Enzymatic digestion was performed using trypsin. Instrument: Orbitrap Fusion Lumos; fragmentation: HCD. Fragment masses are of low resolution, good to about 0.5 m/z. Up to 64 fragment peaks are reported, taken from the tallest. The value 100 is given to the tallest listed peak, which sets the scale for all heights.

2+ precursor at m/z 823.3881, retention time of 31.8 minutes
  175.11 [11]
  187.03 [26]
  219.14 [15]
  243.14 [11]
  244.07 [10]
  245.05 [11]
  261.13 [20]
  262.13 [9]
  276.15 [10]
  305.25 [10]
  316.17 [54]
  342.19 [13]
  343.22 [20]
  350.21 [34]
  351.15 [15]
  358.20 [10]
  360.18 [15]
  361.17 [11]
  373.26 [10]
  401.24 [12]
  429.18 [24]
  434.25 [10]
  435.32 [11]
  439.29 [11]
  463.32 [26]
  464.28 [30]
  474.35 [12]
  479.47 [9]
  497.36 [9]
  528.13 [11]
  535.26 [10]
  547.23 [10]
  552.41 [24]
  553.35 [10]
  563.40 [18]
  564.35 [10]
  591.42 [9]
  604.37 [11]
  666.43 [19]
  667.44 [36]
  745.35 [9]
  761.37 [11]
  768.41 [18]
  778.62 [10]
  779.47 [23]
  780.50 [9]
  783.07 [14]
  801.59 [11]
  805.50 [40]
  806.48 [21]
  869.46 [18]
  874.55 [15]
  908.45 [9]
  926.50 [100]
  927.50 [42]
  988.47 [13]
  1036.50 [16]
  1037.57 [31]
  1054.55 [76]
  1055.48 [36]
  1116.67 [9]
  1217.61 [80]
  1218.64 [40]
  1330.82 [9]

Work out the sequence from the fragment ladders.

Since the precursor at m/z 823.3881 has charge 2+, its neutral mass is 1644.762 Da.

For the y series, read from the C-terminus and start from water plus a proton (19.018):
y1 175.11: +156.09 = R
y2 276.15: +101.04 = T
y3 439.29: +163.14 = Y
y4 552.41: +113.12 = L/I
y5 667.44: +115.03 = D
y6 768.41: +100.97 = T
y7 869.46: +101.05 = T
y8 926.50: +57.04 = G
y9 1054.55: +128.05 = K/Q
y10 1217.61: +163.06 = Y
y11 1330.82: +113.21 = L/I
Beyond the last y ion, up to the whole peptide (MH+): 314.95 = a gap that could be E + W

b ions read from the N-terminal end; the starting point is a proton (1.007):
b? 187.03: +186.02 = a gap that could be W, or A + D, or E + G, or S + V
b? 316.17: +129.14 = E
b? 429.18: +113.01 = L/I

These singly charged ions give only part of the sequence: {186.02}ELY(K/Q)GTTDLYTR. Any L could be I.

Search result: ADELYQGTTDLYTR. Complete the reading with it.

Gap 186.02 -> AD (186.064)
The whole peptide comes to 1644.763 Da, against 1644.762 measured.

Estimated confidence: near certain
Marked peaks:
175.11	y1
187.03	b2
276.15	y2
316.17	b3
401.24	a4
429.18	b4
435.32	y7²⁺
439.29	y3
552.41	y4
553.35	y4 isotope
667.44	y5
768.41	y6
869.46	y7
908.45	y8-H2O
926.50	y8
927.50	y8 isotope
1036.50	y9-H2O
1054.55	y9
1055.48	y9 isotope
1217.61	y10
1218.64	y10 isotope
1330.82	y11